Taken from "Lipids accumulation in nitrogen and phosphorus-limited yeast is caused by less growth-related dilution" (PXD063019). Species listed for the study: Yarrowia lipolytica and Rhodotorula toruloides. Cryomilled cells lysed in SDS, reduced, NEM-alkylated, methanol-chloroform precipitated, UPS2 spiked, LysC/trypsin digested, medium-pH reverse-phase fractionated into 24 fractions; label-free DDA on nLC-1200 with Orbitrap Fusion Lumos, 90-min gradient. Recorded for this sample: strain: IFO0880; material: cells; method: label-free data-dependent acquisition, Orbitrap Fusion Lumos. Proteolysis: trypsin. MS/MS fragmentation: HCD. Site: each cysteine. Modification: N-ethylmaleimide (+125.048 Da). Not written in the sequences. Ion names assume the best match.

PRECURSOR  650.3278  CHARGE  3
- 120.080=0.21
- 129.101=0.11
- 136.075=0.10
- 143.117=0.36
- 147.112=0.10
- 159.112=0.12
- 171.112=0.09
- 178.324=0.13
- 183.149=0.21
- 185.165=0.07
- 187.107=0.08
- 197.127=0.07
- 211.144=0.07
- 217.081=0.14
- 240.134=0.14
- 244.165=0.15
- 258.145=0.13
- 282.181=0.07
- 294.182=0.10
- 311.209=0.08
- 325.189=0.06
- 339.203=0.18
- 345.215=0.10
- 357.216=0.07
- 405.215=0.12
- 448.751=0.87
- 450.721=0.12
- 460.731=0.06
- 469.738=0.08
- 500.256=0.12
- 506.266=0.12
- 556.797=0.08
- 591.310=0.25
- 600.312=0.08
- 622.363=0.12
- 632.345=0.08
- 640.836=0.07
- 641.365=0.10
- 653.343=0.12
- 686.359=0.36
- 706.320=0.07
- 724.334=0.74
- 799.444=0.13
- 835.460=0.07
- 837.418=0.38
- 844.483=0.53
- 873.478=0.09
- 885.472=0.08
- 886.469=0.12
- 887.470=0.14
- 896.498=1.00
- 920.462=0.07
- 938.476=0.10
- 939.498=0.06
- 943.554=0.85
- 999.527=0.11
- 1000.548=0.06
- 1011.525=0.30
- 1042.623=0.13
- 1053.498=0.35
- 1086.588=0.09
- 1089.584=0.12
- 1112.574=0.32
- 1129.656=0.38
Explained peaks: y1 +K (147.112), y2 +P (244.165), y3 +T (345.215), y5 +CL (686.359), y6 +I (799.444), y7 +P (896.498), y7^2 (448.751), y8 +D (1011.525), y8^2 (506.266), y9 +T (1112.574), y9^2 (556.797), b3 +KFE (405.215), b6 +N(deam)GF (724.334), b7 +I (837.418), b8 +T (938.476), b8^2 (469.738), b9 +D (1053.498), y1-H2O (129.101), b6-H2O (706.320), b8-H2O (920.462), b8-H2O^2 (460.731), internal PI-CO (183.149), internal PI (211.144), internal TD (217.081), Imm-F (120.080)
Interpretation: KFEN(deam)GFITDPICLTPK
Assignment confidence: 95%
Also possible: none
Modifications: deamidation on N4
Chemical formula: C90H137N19O27S
Monoisotopic mass: 1947.9652 Da
Error: -1.9 ppm
Backbone bonds with an ion: 10 of 15
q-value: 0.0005
Observed mass: 1947.962 Da